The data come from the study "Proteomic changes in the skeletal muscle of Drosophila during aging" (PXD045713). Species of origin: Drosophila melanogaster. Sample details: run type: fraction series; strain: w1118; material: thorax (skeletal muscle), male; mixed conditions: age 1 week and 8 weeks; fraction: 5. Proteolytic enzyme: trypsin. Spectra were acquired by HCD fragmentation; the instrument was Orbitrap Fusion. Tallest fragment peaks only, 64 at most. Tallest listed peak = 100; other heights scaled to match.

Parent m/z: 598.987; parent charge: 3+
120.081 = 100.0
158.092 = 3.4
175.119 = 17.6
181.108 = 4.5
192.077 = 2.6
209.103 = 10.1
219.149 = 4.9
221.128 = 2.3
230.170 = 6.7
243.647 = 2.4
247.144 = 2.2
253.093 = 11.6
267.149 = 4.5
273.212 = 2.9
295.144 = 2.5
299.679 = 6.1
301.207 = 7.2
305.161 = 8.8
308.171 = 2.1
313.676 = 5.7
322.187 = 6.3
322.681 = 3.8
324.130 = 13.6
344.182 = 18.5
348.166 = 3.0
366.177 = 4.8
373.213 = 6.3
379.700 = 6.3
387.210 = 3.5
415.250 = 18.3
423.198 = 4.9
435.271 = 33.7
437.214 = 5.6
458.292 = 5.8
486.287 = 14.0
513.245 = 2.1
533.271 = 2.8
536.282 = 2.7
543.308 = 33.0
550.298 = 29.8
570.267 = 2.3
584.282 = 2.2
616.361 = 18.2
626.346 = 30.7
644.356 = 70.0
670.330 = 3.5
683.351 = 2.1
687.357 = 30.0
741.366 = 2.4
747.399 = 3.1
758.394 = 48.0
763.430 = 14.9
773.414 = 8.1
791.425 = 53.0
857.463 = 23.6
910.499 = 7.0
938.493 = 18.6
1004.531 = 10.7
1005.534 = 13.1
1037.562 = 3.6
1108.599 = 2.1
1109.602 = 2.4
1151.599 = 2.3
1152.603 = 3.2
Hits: {"[TMT6plex]-ANAGTFFVAHDIFR": "confident"}
Formula: C81[13C]4H124N21[15N]O21
Monoisotopic mass: 1793.9416 Da
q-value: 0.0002
Species: Drosophila melanogaster
Peak identities:
120.081 = 100.0 [immonium F]
158.092 = 3.4 [y1-NH3]
175.119 = 17.6 [y1]
181.108 = 4.5 [internal AH-CO]
192.077 = 2.6 [unknown]
209.103 = 10.1 [internal AH]
219.149 = 4.9 [internal FV-CO]
221.128 = 2.3 [unknown]
230.170 = 6.7 [whole tag]
243.647 = 2.4 [unknown]
247.144 = 2.2 [internal FV]
253.093 = 11.6 [internal HD]
267.149 = 4.5 [internal FF-CO]
273.212 = 2.9 [a1]
295.144 = 2.5 [internal FF]
299.679 = 6.1 [unknown]
301.207 = 7.2 [b1]
305.161 = 8.8 [y2-NH3]
308.171 = 2.1 [internal VAH]
313.676 = 5.7 [unknown]
322.187 = 6.3 [y2]
322.681 = 3.8 [unknown]
324.130 = 13.6 [internal AHD]
344.182 = 18.5 [y5++]
348.166 = 3.0 [unknown]
366.177 = 4.8 [internal HDI]
373.213 = 6.3 [unknown]
379.700 = 6.3 [y6++]
387.210 = 3.5 [unknown]
415.250 = 18.3 [b2]
423.198 = 4.9 [internal VAHD]
435.271 = 33.7 [y3]
437.214 = 5.6 [internal AHDI]
458.292 = 5.8 [a3]
486.287 = 14.0 [b3]
513.245 = 2.1 [internal HDIF]
533.271 = 2.8 [y4-NH3]
536.282 = 2.7 [unknown]
543.308 = 33.0 [b4]
550.298 = 29.8 [y4]
570.267 = 2.3 [unknown]
584.282 = 2.2 [unknown]
616.361 = 18.2 [a5]
626.346 = 30.7 [b5-H2O]
644.356 = 70.0 [b5]
670.330 = 3.5 [y5-NH3]
683.351 = 2.1 [unknown]
687.357 = 30.0 [y5]
741.366 = 2.4 [y6-NH3]
747.399 = 3.1 [unknown]
758.394 = 48.0 [y6]
763.430 = 14.9 [a6]
773.414 = 8.1 [b6-H2O]
791.425 = 53.0 [b6]
857.463 = 23.6 [y7]
910.499 = 7.0 [a7]
938.493 = 18.6 [b7]
1004.531 = 10.7 [y8]
1005.534 = 13.1 [y8 M+1]
1037.562 = 3.6 [b8]
1108.599 = 2.1 [b9]
1109.602 = 2.4 [b9 M+1]
1151.599 = 2.3 [y9]
1152.603 = 3.2 [y9 M+1]